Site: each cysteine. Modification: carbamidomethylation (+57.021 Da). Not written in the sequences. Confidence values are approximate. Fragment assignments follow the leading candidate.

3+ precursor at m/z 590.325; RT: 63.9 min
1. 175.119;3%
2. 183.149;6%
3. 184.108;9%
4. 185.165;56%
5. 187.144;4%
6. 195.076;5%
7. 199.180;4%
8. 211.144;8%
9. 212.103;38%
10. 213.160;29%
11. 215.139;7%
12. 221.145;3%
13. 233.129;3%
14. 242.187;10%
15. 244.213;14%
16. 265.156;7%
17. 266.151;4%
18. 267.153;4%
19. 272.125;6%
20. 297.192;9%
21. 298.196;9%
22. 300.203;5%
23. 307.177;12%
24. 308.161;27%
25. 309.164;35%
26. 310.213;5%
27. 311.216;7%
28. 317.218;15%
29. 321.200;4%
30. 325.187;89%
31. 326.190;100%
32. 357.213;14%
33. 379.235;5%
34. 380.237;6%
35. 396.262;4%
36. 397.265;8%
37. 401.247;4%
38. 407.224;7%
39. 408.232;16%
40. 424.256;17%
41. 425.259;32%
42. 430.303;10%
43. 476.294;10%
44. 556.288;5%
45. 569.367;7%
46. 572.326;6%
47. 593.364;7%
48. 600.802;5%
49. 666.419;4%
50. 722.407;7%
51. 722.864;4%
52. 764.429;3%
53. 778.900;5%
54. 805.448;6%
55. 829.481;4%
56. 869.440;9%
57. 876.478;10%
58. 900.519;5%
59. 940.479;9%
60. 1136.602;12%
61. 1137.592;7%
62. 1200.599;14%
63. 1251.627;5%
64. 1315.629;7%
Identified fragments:
185.165 a2
213.160 b2
242.187 y2-H2O
317.218 y3
357.213 int(LKD)
430.303 y4
569.367 b5
593.364 y5
600.802 y10^2
666.419 b6
722.407 y6
778.900 y13^2
805.448 y7-CH4SO
829.481 b7
869.440 y7
876.478 y8-CH4SO
900.519 b8
940.479 y8
1136.602 y10-CH4SO
1200.599 y10
1251.627 y11-CH4SO
1315.629 y11
Peptide: VLLKDPYAM(+15.99)EYIGLK 0.99
Modifications: oxidation on M9
Chemical formula: C83H133N17O23S
Calculated mass: 1767.9481 Da
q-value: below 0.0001
Protein match: 4Fe-4S ferredoxin-type domain-containing protein (EHI_154450, B1N5A6)
Precursor neutral mass: 1767.953 Da
Residues whose order the peaks leave open: V1-L2, L3-K4, G13-K15

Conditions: Sample origin: Entamoeba histolytica HM-1:IMSS. Experimental condition: strain: HM-1:IMSS; material: trophozoites; genotype: empty vector (pEhEx-HA mock); treatment: DSP crosslinking; medium: BIS medium; extract: anti-HA co-immunoprecipitation eluate. The enzyme used for digestion was trypsin. Run on Orbitrap Fusion Lumos.